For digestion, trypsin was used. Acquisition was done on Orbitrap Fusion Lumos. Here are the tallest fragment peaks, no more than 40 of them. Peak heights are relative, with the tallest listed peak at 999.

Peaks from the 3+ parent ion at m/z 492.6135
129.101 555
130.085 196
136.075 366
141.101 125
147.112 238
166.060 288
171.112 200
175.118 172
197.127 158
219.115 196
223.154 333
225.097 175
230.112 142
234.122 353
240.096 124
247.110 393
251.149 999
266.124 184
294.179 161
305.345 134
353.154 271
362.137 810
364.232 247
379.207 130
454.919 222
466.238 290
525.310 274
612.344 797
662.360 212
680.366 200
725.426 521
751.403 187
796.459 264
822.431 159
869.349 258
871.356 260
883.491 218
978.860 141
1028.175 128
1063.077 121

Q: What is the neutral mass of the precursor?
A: 1474.819 Da, the result of (m/z minus 1.00728) times 3.

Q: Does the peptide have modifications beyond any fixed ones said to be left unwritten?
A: No.

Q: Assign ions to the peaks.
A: 147.112 = y1 +K; 525.310 = y4 +HQL; 612.344 = y5 +S; 725.426 = y6 +L; 796.459 = y7 +A; 883.491 = y8 +S; 454.919 = y12^3; 251.149 = b2 +LH; 364.232 = b3 +L; 680.366 = b6 +TQS; 751.403 = b7 +A; 129.101 = y1-H2O; 130.085 = y1-NH3; 662.360 = b6-H2O; 223.154 = a2; 225.097 = int SH; 230.112 = int TQ; 266.124 = int HQ; 353.154 = int SHQ; 379.207 = int HQL; 466.238 = int LSHQ

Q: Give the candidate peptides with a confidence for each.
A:
1. LHLTQSALSHQLK (confident)